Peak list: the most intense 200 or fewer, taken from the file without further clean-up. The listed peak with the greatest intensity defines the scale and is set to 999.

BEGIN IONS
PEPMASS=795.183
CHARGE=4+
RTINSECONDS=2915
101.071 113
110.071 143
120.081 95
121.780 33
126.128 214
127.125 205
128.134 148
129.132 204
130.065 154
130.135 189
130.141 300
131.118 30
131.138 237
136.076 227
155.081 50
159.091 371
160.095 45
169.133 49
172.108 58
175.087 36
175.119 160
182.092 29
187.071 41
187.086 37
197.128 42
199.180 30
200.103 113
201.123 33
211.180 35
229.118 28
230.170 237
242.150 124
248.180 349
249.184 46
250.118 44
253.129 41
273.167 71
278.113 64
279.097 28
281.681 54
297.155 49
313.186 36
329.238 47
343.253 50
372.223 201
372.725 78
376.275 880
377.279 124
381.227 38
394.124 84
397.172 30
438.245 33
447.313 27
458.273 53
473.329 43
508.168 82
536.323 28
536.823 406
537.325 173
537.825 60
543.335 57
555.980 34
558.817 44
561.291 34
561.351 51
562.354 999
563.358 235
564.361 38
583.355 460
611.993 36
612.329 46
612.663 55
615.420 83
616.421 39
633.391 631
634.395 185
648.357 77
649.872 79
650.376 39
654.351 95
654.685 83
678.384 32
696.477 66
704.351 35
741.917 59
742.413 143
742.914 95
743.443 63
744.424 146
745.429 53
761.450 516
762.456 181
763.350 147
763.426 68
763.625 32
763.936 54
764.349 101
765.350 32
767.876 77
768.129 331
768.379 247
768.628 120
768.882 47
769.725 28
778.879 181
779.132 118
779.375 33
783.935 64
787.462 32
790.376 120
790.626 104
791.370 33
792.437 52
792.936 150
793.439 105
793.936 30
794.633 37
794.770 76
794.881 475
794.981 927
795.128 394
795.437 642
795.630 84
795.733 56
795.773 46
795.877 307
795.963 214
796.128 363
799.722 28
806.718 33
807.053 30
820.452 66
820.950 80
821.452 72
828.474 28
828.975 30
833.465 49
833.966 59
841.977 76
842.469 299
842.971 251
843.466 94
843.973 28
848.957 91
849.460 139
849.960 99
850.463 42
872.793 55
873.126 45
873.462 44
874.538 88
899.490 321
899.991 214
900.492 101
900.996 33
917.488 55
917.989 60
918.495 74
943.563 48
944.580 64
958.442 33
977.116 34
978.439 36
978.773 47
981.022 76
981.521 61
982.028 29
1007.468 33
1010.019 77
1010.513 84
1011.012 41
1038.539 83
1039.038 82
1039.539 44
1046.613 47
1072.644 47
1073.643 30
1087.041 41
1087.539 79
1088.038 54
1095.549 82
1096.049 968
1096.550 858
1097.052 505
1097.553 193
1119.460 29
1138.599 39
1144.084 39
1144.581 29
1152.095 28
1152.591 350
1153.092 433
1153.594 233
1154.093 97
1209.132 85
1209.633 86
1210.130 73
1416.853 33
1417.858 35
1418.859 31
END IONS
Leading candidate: [TMT6plex]-LENEK[TMT6plex]PQ[Deamidated]GQTVNYDDLIQAWK[TMT6plex] [80%] / [TMT6plex]-LENEK[TMT6plex]PQGQ[Deamidated]TVNYDDLIQAWK[TMT6plex] [10%]
Same sequence; the site is what is uncertain.
Annotation under the best match:
376.275	y1
562.354	y2
281.681	y2^2
633.391	y3
761.450	y4
381.227	y4^2
874.538	y5
343.253	b1
1072.644	b5
536.823	b5^2
649.872	b7^2
678.384	b8^2
742.413	b9^2
792.936	b10^2
842.469	b11^2
899.490	b12^2
981.022	b13^2
1038.539	b14^2
1096.049	b15^2
1152.591	b16^2
1209.132	b17^2
273.167	y2-17^2
743.443	y4-18
744.424	y4-17
783.935	b10-18^2
833.465	b11-18^2
1087.041	b15-18^2
1087.539	b15-17^2
1144.084	b16-17^2
172.108	int QA-28
187.071	int Q[Deamidated]G
200.103	int QA
201.123	int TV
229.118	int DL
242.150	int IQ
250.118	int NY-28
278.113	int NY
279.097	int YD
313.186	int IQA
394.124	int YDD
508.168	int NYDD
101.071	imm(Q)
136.076	imm(Y)
159.091	imm(W)
230.170	tag ion
126.128	reporter ion
127.125	reporter ion
128.134	reporter ion
129.132	reporter ion
130.135	reporter ion
130.141	reporter ion
131.138	reporter ion
160.095	imm(W) M+1
377.279	y1 M+1
537.325	b5^2 M+1
537.825	b5^2 M+2
563.358	y2 M+1
564.361	y2 M+2
634.395	y3 M+1
650.376	b7^2 M+1
742.914	b9^2 M+1
745.429	y4-17 M+1
762.456	y4 M+1
793.439	b10^2 M+1
793.936	b10^2 M+2
833.966	b11-18^2 M+1
842.971	b11^2 M+1
843.466	b11^2 M+2
843.973	b11^2 M+3
899.991	b12^2 M+1
900.492	b12^2 M+2
900.996	b12^2 M+3
981.521	b13^2 M+1
982.028	b13^2 M+2
1039.038	b14^2 M+1
1039.539	b14^2 M+2
1073.643	b5 M+1
1088.038	b15-17^2 M+1
1096.550	b15^2 M+1
1097.052	b15^2 M+2
1097.553	b15^2 M+3
1144.581	b16-17^2 M+1
1153.092	b16^2 M+1
1153.594	b16^2 M+2
1154.093	b16^2 M+3
1209.633	b17^2 M+1
1210.130	b17^2 M+2

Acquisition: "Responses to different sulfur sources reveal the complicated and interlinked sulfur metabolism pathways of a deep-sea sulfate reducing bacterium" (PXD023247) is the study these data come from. Taxonomy: Oceanidesulfovibrio marinus. Cells lysed by sonication in 8 M urea; reduced, alkylated, trypsin digested; TMT labelled, pooled; high-pH reverse-phase fractionation; nanoLC-MS/MS on Q Exactive Plus, NSI positive mode, data-dependent acquisition. Recorded for this sample: run type: fraction series; strain: CS1; material: cells. Digest: trypsin. Peptides were fragmented with HCD and the spectra were recorded on Q Exactive Plus.